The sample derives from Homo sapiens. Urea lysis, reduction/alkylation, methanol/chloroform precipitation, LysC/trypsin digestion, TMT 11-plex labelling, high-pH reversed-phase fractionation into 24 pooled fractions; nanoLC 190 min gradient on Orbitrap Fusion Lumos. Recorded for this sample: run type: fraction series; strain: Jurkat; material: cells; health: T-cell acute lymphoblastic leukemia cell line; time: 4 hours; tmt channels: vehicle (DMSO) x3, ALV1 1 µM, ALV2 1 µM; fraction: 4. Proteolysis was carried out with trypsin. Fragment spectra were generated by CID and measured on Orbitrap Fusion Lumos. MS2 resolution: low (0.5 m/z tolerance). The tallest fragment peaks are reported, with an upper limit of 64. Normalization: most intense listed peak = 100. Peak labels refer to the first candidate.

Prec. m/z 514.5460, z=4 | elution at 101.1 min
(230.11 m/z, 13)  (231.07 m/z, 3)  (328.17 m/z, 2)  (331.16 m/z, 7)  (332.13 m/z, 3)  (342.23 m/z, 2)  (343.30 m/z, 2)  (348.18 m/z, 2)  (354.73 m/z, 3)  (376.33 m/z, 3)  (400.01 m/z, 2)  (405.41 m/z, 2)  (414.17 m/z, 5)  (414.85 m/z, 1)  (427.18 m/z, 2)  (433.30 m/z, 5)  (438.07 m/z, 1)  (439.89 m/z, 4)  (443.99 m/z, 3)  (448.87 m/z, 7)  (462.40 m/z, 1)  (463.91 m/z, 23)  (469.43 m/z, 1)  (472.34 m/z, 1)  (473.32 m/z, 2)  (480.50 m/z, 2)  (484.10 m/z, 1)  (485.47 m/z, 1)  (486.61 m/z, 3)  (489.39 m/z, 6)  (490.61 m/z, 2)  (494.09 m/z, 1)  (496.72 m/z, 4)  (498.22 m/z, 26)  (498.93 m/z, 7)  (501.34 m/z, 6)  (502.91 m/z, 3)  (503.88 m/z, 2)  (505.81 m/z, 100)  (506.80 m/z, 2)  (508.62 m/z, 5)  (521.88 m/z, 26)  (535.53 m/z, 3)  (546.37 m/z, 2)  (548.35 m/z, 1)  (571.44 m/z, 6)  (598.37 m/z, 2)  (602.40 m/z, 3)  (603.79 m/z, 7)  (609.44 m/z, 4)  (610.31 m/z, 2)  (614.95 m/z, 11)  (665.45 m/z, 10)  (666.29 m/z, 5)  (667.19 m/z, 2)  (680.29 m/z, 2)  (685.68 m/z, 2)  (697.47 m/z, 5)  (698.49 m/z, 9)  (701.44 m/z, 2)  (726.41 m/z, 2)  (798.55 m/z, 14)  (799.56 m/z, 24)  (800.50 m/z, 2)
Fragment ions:
y(1): 376.33
y(2): 433.30
y(3): 546.37
y(5): 798.55
y(7)²⁺: 521.88
y(8)²⁺: 571.44
y(9)²⁺: 614.95
b(4): 598.37
b(8)-H2O²⁺: 498.22
a(5): 698.49
y(10)²⁺ or y(4)-H2O: 665.45
y(13)-H2O²⁺ or a(6): 799.56
Putative peptide: [TMT6plex]-IPASQTSVPFDHLGK[TMT6plex], near certain
Modifications: a TMT 6/10/11-plex tag on the N-terminus and a TMT 6/10/11-plex tag on K15 | Precursor mass error: -0.8 ppm | Share of listed intensity explained: 33% | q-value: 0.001 | Source protein: Casein kinase I isoform epsilon (CSNK1E, P49674) | Measured neutral mass: 2054.155 Da